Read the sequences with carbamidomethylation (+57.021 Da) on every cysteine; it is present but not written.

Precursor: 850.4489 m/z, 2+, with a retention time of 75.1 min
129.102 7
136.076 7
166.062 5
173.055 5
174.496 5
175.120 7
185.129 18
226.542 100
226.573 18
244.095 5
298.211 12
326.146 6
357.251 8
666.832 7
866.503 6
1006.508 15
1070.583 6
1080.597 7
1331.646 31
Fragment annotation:
175.120,y1 +R
1006.508,y8
1331.646,y11 +PNN
185.129,b2 +IA
298.211,b3 +L
326.146,internal-PNN
136.076,immonium Y
Likeliest peptide: IALAPNNPSAWNYLR (confidence 90%)
Modifications: none | Calculated mass: 1698.8842 Da | Precursor error: -0.6 ppm | Matched intensity: 35% | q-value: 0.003 | Observed mass: 1698.883 Da | Order not fixed by the main ion series: I1-A2, P5-N7, P8-L14

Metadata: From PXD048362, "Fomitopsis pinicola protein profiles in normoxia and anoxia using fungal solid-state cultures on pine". Sampled organism(s): Fomitopsis pinicola. Proteolysis: trypsin. For these measurements the instrument was Orbitrap Exploris 480.